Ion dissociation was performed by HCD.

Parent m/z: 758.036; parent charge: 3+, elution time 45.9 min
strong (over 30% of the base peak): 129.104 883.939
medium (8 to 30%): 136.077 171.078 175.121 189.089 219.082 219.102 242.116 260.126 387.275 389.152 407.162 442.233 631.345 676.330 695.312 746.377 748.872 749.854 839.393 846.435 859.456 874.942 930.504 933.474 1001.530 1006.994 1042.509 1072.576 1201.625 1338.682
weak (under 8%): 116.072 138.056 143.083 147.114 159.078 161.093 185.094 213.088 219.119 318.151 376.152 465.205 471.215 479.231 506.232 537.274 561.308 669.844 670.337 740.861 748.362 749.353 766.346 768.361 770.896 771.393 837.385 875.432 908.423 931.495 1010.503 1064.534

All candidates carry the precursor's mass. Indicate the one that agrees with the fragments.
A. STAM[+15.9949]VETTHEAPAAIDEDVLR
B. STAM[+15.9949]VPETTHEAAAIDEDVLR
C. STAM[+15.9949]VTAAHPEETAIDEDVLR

STAM[+15.9949]VPETTHEAAAIDEDVLR, listed as B.

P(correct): 0.99
Explained peaks:
- 175.121: y(1)
- 387.275: y(3)
- 631.345: y(5)
- 746.377: y(6)
- 859.456: y(7)
- 930.504: y(8)
- 1001.530: y(9)
- 1072.576: y(10)
- 1201.625: y(11)
- 1338.682: y(12)
- 669.844: y(12)++
- 770.896: y(14)++
- 883.939: y(16)++
- 933.474: y(17)++
- 1006.994: y(18)++
- 1042.509: y(19)++
- 189.089: b(2)
- 260.126: b(3)
- 407.162: b(4)
- 506.232: b(5)
- 874.942: y(16)-H2O++
- 875.432: y(16)-NH3++
- 171.078: b(2)-H2O
- 242.116: b(3)-H2O
- 389.152: b(4)-H2O
- 442.233: b(5)-CH4SO
- 161.093: a(2)
- 143.083: internal-AA
- 219.082: internal-AM[+15.9949]
- 318.151: internal-AM[+15.9949]V